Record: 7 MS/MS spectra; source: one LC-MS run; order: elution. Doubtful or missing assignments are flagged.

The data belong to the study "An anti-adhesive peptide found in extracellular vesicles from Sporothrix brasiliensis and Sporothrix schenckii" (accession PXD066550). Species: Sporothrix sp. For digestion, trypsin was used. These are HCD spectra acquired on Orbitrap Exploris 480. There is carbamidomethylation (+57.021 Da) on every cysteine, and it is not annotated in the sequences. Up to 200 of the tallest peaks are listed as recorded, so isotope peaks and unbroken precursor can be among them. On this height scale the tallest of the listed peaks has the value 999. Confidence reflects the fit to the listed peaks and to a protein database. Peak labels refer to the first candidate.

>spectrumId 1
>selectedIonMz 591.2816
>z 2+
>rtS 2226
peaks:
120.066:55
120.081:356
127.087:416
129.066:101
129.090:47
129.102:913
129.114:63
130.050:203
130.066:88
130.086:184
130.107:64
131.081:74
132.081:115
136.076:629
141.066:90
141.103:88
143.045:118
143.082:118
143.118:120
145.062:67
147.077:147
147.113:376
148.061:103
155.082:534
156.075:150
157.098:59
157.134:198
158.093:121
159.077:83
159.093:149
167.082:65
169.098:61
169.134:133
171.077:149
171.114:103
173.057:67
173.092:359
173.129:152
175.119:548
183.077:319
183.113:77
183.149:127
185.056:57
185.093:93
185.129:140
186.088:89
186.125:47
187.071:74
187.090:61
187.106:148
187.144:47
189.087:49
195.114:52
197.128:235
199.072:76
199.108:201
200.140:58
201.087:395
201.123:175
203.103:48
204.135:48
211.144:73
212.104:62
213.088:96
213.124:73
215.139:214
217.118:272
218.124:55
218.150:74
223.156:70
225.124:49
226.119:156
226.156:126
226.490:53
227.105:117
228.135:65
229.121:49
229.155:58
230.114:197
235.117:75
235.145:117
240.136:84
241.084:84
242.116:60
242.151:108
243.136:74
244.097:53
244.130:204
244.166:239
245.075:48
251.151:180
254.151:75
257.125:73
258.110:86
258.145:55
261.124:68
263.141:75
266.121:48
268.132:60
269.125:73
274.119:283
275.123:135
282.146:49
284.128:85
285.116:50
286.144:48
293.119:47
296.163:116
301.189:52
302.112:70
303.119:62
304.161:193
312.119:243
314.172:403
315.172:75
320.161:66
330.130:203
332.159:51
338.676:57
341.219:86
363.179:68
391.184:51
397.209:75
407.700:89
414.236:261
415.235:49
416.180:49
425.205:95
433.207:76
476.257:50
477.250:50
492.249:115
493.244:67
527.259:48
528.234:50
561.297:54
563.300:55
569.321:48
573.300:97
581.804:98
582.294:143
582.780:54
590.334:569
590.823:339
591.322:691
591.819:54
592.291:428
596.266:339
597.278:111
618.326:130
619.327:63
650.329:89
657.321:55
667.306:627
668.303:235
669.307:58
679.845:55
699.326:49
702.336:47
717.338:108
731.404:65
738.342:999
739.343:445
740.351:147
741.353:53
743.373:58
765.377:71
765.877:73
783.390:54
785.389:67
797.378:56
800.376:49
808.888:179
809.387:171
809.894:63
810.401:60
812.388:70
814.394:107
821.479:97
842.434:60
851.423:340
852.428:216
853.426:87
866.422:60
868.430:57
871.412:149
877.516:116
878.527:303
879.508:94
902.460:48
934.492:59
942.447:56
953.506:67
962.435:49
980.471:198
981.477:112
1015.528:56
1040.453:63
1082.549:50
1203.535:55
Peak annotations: y1 = 175.119; y2 = 304.161; y3 = 433.207; y4 = 596.266; y5 = 667.306; y6 = 738.342; y7 = 851.423; y8 = 980.471; b2 = 201.087; b3 = 330.130; y1-NH3 = 158.093; y3-NH3 = 416.180; b2-H2O = 183.077; b3-H2O = 312.119; b4-H2O = 425.205; a2 = 173.092; int AEI-H2O = 296.163; int AEI = 314.172; Imm-R = 129.114; Imm-Y = 136.076; int AEI isotope = 315.172; y5 isotope = 668.303; y5 2nd isotope = 669.307; y6 isotope = 739.343; y6 2nd isotope = 740.351; y6 3rd isotope = 741.353; y7 isotope = 852.428; y7 2nd isotope = 853.426; y8 isotope = 981.477
Suggested sequence: EAEIAAYEER picked at isotope +1
Certainty: very strong, 99%
Formula: C50H77N13O20; Calculated monoisotopic mass: 1179.5408 Da; Share of listed intensity explained: 28%; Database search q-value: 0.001

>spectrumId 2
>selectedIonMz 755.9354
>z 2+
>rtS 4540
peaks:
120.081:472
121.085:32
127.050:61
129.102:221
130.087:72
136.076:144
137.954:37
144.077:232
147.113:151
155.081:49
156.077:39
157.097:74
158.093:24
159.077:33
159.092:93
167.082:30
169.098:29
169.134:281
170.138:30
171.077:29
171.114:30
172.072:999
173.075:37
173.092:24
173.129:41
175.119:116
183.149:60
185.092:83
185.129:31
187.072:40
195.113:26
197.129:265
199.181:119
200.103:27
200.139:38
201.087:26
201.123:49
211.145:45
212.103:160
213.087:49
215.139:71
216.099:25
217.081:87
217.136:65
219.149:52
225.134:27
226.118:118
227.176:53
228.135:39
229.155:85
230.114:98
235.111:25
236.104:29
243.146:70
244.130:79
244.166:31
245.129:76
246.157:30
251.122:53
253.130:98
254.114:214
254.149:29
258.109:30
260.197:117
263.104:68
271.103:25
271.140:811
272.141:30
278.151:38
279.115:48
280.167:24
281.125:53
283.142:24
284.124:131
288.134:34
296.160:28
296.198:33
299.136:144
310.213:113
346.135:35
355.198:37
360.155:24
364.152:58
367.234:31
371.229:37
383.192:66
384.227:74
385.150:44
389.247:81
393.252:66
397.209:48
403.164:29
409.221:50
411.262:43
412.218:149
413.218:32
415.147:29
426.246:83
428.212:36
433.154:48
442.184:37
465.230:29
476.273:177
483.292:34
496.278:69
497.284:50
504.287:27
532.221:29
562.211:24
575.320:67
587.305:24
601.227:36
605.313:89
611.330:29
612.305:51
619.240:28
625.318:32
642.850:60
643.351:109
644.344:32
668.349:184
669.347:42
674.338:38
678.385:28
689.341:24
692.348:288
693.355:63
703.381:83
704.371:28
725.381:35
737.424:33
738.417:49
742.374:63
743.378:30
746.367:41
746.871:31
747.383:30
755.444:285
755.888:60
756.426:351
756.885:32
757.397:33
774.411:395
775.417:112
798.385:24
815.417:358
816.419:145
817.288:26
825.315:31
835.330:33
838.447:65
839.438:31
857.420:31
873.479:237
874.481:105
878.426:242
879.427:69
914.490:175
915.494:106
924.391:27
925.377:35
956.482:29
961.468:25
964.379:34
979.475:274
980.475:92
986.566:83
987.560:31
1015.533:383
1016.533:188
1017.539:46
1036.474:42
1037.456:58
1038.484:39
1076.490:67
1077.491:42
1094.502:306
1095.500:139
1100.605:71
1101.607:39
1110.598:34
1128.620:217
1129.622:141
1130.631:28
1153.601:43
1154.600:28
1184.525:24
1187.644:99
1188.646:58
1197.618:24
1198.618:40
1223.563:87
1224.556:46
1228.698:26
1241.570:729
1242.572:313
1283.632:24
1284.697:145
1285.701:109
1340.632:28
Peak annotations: y1 = 175.119; y3 = 389.247; y5 = 575.320; y6 = 703.381; y7 = 774.411; y8 = 873.479; y9 = 986.566; y10 = 1100.605; y11 = 1187.644; y12 = 1284.697; y12^2+ = 642.850; b2 = 227.176; b4 = 411.262; y1-NH3 = 158.093; b4-H2O = 393.252; a2 = 199.181; y7 isotope = 775.417; y8 isotope = 874.481; y10 isotope = 1101.607; y11 isotope = 1188.646; y12 isotope = 1285.701
Suggested sequence: LLPSNLVAQADLTR
Certainty: strong, 90%
Formula: C66H115N19O21; Calculated monoisotopic mass: 1509.8515 Da; Share of listed intensity explained: 12%; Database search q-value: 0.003

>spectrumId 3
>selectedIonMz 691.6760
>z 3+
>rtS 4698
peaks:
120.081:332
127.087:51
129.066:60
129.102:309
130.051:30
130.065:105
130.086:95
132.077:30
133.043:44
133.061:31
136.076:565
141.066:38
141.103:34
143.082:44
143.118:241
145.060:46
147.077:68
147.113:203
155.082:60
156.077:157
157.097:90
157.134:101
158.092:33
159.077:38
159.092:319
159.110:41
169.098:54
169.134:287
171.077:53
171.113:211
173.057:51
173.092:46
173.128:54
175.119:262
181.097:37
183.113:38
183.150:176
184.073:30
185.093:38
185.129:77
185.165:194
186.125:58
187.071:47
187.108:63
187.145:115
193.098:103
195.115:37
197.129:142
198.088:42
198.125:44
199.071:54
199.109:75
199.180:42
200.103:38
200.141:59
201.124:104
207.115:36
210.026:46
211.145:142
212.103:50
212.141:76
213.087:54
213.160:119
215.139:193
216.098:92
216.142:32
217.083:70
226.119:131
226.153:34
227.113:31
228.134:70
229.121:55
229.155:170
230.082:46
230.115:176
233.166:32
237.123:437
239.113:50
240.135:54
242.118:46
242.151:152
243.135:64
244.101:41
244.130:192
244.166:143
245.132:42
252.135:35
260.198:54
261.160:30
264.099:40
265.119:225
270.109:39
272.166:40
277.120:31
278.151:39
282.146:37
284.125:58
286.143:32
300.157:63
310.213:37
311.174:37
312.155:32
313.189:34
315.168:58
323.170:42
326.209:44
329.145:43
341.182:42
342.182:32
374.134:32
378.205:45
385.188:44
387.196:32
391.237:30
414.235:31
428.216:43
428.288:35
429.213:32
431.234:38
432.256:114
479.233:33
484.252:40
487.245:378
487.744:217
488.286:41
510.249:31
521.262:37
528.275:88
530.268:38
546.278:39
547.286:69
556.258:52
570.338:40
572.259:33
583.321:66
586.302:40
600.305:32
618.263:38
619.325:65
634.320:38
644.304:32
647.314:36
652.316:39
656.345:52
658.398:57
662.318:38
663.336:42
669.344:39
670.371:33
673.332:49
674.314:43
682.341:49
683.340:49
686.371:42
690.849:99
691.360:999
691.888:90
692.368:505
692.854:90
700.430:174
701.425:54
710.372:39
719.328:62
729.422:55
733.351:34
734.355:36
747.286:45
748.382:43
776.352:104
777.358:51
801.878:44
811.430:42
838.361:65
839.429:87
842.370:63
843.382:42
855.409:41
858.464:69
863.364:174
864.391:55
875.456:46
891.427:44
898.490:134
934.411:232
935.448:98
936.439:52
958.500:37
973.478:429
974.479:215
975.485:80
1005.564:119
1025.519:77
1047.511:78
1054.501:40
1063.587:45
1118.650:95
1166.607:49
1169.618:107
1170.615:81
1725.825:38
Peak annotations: y1 = 175.119; y4 = 432.256; y5 = 547.286; y6 = 662.318; y7 = 719.328; y8 = 776.352; y10 = 934.411; y11 = 1047.511; y13^2+ = 674.314; y16^2+ = 801.878; b2 = 171.113; b3 = 242.151; b9 = 839.429; b10 = 1025.519; y1-NH3 = 158.092; y5-NH3 = 530.268; y6-H2O = 644.304; a2 = 143.118; a9 = 811.430; Imm-W = 159.092; y8 isotope = 777.358
Suggested sequence: AVAIDPTGNWLASGGDDGTVR picked at isotope +1
Certainty: very strong, 99%
Formula: C88H138N26O32; Calculated monoisotopic mass: 2070.9970 Da; Share of listed intensity explained: 13%; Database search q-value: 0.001; Protein: Ribosome biogenesis protein ERB1 (ERB1, A0ABP0D621); Position in protein: 437-457

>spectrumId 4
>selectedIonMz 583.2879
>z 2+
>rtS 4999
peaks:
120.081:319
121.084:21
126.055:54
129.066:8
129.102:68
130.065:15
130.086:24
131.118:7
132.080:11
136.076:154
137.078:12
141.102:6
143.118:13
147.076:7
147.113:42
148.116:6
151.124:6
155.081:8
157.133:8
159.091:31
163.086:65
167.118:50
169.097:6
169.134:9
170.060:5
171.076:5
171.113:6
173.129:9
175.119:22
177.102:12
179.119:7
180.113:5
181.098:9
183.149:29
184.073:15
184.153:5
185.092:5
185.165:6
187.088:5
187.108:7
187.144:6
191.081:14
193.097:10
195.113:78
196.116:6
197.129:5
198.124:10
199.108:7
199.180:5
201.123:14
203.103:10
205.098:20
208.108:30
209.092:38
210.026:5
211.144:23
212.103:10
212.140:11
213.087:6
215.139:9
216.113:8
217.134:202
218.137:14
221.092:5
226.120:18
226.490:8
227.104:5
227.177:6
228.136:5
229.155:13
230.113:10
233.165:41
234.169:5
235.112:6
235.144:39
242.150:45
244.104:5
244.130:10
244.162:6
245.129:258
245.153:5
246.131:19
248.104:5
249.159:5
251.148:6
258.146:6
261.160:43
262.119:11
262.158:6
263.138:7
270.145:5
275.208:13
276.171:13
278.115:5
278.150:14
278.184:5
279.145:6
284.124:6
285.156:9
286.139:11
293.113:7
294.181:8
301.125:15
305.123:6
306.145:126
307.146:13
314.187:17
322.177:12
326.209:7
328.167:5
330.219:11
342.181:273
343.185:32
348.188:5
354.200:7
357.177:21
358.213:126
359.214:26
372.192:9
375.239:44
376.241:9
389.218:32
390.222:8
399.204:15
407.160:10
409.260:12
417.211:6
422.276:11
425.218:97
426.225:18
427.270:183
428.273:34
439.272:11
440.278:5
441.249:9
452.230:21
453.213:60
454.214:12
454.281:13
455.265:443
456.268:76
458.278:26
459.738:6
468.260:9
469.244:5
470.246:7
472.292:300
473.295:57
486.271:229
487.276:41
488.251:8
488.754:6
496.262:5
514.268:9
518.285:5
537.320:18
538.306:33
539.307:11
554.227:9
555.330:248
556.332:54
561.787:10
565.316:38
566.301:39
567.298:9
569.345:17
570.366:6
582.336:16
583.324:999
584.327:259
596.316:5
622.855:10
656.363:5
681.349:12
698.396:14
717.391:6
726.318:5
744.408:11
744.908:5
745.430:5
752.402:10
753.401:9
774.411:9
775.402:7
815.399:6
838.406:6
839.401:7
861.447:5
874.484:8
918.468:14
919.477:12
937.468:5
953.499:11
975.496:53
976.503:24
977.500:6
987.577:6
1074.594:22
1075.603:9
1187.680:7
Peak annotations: y1 = 147.113; y2 = 275.208; y3 = 422.276; y4 = 569.345; y6 = 861.447; y7 = 918.468; y7^2+ = 459.738; y8 = 975.496; y8^2+ = 488.251; b1 = 191.081; b2 = 248.104; b3 = 305.123; y1-H2O = 129.102; y1-NH3 = 130.086; a1 = 163.086; Imm-F = 120.081; Imm-Y = 136.076; Imm-F isotope = 121.084; Imm-Y isotope = 137.078; y1 isotope = 148.116; y8^2+ isotope = 488.754; y7 isotope = 919.477; y8 isotope = 976.503; y8 2nd isotope = 977.500
Suggested sequence: (+43.01)-FGGYEFFKK
Certainty: moderate, 70%

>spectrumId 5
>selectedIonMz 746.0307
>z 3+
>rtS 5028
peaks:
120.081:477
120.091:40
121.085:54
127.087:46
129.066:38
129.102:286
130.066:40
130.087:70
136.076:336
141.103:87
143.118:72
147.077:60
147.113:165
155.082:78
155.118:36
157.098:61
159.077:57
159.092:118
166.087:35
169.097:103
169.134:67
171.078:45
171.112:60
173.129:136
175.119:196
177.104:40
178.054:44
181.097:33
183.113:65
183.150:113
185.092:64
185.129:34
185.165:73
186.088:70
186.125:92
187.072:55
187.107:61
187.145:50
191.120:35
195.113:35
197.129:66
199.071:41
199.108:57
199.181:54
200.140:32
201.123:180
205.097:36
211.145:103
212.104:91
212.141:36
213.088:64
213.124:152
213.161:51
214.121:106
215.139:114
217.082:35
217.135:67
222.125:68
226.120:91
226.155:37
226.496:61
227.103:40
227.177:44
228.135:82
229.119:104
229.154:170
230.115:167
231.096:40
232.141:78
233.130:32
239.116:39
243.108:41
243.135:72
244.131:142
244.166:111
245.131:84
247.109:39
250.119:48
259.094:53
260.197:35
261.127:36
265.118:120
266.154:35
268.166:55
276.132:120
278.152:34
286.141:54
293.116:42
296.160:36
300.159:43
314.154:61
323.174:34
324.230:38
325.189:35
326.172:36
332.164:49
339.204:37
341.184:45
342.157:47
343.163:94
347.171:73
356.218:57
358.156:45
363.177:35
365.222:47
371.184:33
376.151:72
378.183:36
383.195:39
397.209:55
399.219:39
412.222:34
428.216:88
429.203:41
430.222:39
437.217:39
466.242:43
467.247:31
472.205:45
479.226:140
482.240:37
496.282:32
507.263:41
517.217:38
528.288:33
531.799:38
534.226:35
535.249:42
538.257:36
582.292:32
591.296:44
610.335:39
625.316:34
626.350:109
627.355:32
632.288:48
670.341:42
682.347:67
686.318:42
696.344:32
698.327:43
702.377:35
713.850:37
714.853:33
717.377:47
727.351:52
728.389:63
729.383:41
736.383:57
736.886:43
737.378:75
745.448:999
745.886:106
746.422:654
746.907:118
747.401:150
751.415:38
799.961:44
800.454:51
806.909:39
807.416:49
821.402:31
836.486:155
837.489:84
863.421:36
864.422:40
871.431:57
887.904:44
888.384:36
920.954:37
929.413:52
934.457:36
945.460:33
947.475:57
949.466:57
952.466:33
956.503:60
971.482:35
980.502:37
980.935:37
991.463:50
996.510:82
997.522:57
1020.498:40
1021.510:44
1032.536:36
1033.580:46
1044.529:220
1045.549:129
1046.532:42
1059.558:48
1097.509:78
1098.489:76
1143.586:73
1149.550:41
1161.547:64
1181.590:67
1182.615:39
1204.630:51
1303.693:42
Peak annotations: y1 = 175.119; y2 = 232.141; y3 = 347.171; y9 = 947.475; y10 = 1044.529; y11 = 1181.590; y11^2+ = 591.296; y15^2+ = 806.909; y16^2+ = 871.431; y17^2+ = 920.954; y18^2+ = 971.482; b2 = 293.116; y11-H2O^2+ = 582.292; b3-H2O = 376.151; a2 = 265.118; Imm-F = 120.081; Imm-Y = 136.076; Imm-F isotope = 121.085; y15^2+ isotope = 807.416
Suggested sequence: EYTVEGVQFHPESILSADGR picked at isotope +2
Certainty: weak, 60%

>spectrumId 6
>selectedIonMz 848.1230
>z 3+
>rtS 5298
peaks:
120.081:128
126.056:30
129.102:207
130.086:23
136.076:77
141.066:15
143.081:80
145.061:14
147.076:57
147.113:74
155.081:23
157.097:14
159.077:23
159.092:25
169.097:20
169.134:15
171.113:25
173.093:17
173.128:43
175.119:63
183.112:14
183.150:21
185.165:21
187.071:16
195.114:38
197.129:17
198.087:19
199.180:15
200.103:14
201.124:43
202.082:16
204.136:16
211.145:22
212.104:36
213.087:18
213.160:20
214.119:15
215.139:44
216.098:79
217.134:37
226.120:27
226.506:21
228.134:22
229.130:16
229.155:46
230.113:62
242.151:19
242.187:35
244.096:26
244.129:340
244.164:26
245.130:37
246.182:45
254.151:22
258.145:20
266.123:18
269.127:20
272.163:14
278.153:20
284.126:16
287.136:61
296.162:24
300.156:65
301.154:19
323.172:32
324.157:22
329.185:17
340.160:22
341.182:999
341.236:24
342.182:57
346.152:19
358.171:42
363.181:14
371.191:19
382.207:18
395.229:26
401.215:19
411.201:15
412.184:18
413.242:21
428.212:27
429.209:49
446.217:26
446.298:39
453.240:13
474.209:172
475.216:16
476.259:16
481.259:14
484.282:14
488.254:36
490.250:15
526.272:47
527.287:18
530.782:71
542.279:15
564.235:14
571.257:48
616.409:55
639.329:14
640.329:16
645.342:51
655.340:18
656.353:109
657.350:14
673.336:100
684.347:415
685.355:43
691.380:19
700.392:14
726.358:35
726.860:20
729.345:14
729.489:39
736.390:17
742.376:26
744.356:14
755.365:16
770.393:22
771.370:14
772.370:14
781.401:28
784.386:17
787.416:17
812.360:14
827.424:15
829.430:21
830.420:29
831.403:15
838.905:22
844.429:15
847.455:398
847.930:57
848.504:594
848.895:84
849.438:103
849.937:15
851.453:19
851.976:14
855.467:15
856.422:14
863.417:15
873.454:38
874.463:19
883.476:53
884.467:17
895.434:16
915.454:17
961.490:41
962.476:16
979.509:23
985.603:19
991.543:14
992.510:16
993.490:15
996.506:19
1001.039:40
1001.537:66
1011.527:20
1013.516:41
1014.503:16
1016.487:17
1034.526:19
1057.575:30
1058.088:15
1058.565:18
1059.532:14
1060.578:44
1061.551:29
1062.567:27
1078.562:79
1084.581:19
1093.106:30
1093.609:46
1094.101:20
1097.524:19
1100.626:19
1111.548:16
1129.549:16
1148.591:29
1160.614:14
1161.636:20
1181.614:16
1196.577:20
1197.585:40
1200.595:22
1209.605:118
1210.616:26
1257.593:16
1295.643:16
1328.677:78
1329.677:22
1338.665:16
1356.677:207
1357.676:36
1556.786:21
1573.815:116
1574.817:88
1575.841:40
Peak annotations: none
Suggested sequence: unknown

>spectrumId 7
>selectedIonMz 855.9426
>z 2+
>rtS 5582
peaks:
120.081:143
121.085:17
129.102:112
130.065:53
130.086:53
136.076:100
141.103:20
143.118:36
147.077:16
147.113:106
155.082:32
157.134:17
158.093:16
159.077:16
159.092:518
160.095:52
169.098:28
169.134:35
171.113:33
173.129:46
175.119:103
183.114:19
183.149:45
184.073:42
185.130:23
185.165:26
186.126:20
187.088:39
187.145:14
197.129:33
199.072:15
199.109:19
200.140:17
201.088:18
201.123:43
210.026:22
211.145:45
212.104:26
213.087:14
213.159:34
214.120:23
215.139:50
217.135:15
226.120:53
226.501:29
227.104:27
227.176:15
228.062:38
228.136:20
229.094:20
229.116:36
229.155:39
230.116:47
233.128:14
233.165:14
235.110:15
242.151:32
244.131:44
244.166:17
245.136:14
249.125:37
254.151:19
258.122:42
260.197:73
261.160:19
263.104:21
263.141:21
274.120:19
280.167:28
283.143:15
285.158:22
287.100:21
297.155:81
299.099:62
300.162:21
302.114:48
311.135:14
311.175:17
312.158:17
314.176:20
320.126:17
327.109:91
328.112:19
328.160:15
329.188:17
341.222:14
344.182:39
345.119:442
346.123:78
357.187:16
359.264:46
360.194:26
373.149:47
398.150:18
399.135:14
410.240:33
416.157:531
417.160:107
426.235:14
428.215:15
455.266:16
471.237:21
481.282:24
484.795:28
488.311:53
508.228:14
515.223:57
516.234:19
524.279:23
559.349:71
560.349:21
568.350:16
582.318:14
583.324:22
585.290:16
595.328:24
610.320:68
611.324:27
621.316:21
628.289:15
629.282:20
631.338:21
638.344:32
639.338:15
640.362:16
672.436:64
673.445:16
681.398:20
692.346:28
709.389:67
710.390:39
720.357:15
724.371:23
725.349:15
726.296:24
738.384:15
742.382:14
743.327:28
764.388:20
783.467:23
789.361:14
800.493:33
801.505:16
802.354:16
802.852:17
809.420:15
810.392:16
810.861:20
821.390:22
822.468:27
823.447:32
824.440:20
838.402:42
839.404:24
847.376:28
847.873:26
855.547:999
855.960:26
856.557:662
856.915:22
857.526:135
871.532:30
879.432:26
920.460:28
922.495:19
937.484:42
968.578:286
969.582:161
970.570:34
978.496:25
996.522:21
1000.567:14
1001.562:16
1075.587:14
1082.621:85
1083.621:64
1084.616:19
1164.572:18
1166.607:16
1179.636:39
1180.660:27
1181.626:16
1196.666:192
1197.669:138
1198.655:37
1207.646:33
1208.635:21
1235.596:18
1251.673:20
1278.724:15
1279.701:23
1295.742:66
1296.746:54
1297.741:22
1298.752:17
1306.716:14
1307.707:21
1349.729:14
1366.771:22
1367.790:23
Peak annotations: y1 = 147.113; y2 = 260.197; y3 = 359.264; y4 = 488.311; y5 = 559.349; y6 = 672.436; y7 = 800.493; y8 = 871.532; y9 = 968.578; y9^2+ = 484.795; y10 = 1082.621; y11 = 1196.666; y12 = 1295.742; y13 = 1366.771; b2 = 345.119; b3 = 416.157; b4 = 515.223; y1-H2O = 129.102; y1-NH3 = 130.086; y7-NH3 = 783.467; y11-NH3 = 1179.636; y12-NH3 = 1278.724; y13-NH3 = 1349.729; b2-H2O = 327.109; b3-H2O = 398.150; b6-NH3 = 726.296; int PA-CO = 141.103; int AV-CO = 143.118; int LA-CO = 157.134; int PA = 169.098; int AV = 171.113; int LA = 185.130; int VL-CO = 185.165; int VN-CO = 186.126; int AE = 201.088; int EV-CO = 201.123; int NP = 212.104; int VL = 213.159; int VN = 214.120; int NN = 229.094; int EV = 229.116; int QL = 242.151; int WA = 258.122; int NPA = 283.143; int AVN = 285.158; int PAQ = 297.155; int VNN = 328.160; int PAQL = 410.240; int WAVN = 471.237; int PAQLAE = 610.320; Imm-W = 159.092; Imm-W isotope = 160.095; b2-H2O isotope = 328.112; b2 isotope = 346.123; b3 isotope = 417.160; y5 isotope = 560.349; int PAQLAE isotope = 611.324; y6 isotope = 673.445; y9 isotope = 969.582; y10 isotope = 1083.621; y10 2nd isotope = 1084.616; y11 isotope = 1197.669; y12 isotope = 1296.746; y12 2nd isotope = 1297.741; y12 3rd isotope = 1298.752
Suggested sequence: (+43.01)-DWAVNNPAQLAEVLK
Certainty: moderate, 80%